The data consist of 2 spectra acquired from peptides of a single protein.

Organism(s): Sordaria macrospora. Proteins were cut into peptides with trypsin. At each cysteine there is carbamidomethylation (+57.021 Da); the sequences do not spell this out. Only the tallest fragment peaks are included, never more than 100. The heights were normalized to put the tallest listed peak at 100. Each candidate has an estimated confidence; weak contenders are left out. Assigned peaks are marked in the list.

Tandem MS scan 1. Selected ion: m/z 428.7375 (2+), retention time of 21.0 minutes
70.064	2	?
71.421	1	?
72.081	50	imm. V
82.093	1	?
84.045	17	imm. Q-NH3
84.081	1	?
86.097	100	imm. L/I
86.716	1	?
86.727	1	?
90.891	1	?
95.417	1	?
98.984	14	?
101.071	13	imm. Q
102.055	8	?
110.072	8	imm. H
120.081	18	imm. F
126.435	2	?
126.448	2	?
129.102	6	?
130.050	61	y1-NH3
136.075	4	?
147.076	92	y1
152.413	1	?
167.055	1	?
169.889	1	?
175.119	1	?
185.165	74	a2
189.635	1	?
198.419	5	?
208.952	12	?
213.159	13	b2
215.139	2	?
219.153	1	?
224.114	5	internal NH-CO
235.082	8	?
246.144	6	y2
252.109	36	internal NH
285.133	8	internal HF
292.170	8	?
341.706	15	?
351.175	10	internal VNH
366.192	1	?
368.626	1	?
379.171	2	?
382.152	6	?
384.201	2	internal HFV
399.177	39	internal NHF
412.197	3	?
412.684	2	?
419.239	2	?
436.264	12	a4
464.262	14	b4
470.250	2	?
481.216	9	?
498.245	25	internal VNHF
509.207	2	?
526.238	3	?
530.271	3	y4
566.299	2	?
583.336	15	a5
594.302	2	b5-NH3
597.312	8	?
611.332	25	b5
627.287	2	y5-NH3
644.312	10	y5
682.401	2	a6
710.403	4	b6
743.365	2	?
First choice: LVNHFVQ (90%)

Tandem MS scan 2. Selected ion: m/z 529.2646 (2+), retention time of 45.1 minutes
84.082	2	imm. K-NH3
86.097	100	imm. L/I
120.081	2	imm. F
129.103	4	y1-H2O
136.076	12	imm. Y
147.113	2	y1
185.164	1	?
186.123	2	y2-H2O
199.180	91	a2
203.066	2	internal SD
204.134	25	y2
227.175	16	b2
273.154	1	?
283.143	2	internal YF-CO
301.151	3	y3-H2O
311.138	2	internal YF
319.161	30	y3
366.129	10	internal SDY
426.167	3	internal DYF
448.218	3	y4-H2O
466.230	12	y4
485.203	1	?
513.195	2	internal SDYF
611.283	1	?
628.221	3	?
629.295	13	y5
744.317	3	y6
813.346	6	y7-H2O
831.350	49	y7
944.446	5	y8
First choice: LISDYFN(+0.98)GK (99%)

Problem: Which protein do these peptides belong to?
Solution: Heat shock protein 70 (SMACR_08900, A0A8S8ZGZ7).

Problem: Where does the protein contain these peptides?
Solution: LVNHFVQ (235-241), LISDYFNGK (347-355).

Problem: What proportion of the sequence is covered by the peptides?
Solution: The covered part amounts to 16 of 647 residues (2%).